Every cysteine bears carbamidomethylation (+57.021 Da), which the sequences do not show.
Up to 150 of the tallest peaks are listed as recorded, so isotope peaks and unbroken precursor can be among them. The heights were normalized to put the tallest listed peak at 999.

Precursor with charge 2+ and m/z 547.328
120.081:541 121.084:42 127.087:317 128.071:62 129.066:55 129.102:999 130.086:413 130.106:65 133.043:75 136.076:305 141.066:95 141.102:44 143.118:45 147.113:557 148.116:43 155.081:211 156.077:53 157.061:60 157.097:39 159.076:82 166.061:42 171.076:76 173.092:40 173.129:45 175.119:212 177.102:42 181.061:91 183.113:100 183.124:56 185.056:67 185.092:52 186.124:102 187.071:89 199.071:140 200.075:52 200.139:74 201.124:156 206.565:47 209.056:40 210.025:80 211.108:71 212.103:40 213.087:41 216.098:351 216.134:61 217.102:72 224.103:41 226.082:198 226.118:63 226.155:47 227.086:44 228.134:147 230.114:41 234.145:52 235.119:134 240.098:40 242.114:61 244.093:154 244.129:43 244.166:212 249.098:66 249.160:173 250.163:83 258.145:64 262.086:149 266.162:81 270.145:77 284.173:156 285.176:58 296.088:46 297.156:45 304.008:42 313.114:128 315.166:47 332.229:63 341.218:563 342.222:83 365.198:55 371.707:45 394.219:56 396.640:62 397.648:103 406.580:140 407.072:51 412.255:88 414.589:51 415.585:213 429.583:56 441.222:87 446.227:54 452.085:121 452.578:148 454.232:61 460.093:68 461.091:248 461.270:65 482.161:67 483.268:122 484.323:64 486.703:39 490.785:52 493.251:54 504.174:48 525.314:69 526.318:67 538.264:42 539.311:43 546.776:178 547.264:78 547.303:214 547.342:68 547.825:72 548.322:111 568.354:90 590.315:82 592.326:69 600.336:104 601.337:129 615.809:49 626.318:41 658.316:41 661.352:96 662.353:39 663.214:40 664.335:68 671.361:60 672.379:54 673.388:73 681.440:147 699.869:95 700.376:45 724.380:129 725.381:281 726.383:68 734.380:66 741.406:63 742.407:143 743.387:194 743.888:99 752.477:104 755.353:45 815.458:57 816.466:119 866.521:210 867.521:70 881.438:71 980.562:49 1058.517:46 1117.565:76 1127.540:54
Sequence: LNNAIRPPAK, probability 99%
Formula: C48H84N16O13
Monoisotopic mass: 1092.6404 Da
Species: Homo sapiens
Neutral mass: 1092.641 Da
Annotated peaks: 129.102 = y1-H2O; 130.086 = y1-NH3; 130.106 = y1-H2O+i; 147.113 = y1; 148.116 = y1+i; 200.139 = a2; 201.124 = y2-NH3; 211.108 = b2-NH3; 228.134 = b2; 412.255 = y4; 490.785 = y9^2; 568.354 = y5; 681.440 = y6; 752.477 = y7; 866.521 = y8; 867.521 = y8+i; 980.562 = y9
Probable second peptide in the scan: GPSGSASSRPGVSATPPK (3+), giving 155.081 = b2; 242.114 = b3; 244.166 = y2; 341.218 = y3; 600.336 = y6; 1127.540 = b13

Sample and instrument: This one is from Homo sapiens. The sample: material: oocyte (single cell); time: germinal vesicle stage; treatment: none (immature). Proteolytic enzyme: trypsin. For these measurements the instrument was Q Exactive HF and fragmentation was done by HCD.